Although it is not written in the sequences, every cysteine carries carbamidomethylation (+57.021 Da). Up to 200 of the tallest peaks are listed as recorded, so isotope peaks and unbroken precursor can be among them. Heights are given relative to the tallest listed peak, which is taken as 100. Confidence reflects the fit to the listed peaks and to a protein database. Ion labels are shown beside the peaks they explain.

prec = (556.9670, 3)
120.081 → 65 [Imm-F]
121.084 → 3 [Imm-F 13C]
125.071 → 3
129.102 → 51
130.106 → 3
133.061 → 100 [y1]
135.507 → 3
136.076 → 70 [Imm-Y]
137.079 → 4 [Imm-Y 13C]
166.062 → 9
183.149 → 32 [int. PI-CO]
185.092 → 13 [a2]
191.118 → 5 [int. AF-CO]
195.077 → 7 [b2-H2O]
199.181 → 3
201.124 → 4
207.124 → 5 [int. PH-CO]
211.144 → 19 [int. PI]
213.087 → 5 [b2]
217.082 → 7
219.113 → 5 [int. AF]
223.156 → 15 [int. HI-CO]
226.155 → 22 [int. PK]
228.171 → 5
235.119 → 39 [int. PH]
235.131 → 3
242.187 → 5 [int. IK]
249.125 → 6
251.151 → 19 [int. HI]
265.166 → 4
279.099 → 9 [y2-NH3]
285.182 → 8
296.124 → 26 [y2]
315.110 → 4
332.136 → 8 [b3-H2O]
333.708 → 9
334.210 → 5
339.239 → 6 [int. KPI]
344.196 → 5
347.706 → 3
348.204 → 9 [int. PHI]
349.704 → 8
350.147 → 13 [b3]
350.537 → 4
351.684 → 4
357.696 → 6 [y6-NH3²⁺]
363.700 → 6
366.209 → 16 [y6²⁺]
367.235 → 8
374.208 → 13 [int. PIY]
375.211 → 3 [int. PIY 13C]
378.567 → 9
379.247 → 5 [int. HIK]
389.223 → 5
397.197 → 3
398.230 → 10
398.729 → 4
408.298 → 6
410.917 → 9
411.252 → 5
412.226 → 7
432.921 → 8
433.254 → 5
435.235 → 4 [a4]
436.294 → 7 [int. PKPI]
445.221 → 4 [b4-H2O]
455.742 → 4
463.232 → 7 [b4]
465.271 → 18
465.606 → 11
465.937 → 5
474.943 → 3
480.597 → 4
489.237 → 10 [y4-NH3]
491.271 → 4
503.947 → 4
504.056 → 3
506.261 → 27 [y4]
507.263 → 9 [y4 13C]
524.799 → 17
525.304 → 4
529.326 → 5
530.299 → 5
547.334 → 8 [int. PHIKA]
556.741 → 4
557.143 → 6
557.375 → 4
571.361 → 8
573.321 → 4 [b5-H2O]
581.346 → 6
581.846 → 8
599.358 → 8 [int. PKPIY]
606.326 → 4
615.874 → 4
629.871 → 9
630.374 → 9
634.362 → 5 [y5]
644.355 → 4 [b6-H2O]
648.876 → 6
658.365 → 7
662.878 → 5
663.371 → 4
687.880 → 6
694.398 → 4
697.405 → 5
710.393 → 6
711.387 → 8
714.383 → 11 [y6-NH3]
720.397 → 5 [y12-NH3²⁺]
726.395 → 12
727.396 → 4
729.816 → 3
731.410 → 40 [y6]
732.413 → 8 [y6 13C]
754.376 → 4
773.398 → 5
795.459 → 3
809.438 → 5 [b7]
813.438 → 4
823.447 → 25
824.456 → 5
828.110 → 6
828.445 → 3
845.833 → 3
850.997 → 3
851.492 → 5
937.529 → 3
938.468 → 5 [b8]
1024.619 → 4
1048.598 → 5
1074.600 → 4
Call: DPHIKAFEPKPIYN
Estimated probability: 90%
Mods: none | Precursor mass error: +7.2 ppm | Matched intensity: 57% | Protein: Protein PTCD3 homolog, mitochondrial-like (LOC113508484, A0A7E5X4M0) | Residues: 129-142 | Taxon: Trichoplusia ni | Measured neutral mass: 1667.879 Da | Stretches of unproven order: D1-P2, K5-F7, P11-I12

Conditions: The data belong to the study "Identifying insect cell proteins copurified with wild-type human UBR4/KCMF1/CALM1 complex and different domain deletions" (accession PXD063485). In terms of species, the sample is from Trichoplusia ni. Sample conditions: strain: High Five cells; material: purified recombinant human UBR4/KCMF1/CALM1 complex with copurified insect proteins; extract: HisTrap affinity and size-exclusion purification. For digestion, Asp-N was used. Instrument: Orbitrap Exploris 480; fragmentation: HCD.